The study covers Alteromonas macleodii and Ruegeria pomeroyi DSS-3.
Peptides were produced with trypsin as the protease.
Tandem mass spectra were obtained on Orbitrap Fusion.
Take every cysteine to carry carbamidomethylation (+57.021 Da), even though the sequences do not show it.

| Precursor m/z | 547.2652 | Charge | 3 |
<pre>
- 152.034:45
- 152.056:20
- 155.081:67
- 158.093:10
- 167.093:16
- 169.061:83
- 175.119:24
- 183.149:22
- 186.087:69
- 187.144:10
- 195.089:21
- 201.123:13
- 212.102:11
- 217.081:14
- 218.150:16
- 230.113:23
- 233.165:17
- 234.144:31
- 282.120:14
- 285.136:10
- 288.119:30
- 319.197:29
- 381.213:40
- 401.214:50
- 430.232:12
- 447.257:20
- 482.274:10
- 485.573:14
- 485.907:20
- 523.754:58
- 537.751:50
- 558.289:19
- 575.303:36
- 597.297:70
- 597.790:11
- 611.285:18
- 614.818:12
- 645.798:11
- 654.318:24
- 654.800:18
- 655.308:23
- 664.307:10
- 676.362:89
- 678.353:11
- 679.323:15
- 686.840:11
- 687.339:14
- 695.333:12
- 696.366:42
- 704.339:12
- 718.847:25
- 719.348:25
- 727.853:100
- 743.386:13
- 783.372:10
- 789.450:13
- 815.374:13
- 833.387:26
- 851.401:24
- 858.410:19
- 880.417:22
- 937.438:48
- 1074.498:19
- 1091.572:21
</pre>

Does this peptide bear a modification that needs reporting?
None.

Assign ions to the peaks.
727.853: y13++
169.061: b2-NH3+
597.297: internal-PIRDD
186.087: b2+
381.213: y3+
234.144: y2+
719.348: y13-H2O++ isotope
718.847: y13-H2O++
654.318: internal-PIRDDG
485.907: y13+++ isotope
858.410: y8+
679.323: y12++
485.573: y13+++
704.339: y6+
783.372: y7-H2O+
482.274: internal-PIRD
158.093: a2+

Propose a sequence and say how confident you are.
GQPIRDDGPEGHFSK (0.99)
Likely co-fragmented peptide: GPLSGHGGSTITQQTAK/3 at m/z 547.28, with b2+ 155.081, y2+ 218.150, y3+ 319.197, y4+ 447.257, y6+ 676.362, y7+ 789.450, b10+ 851.401, y11+ 1091.572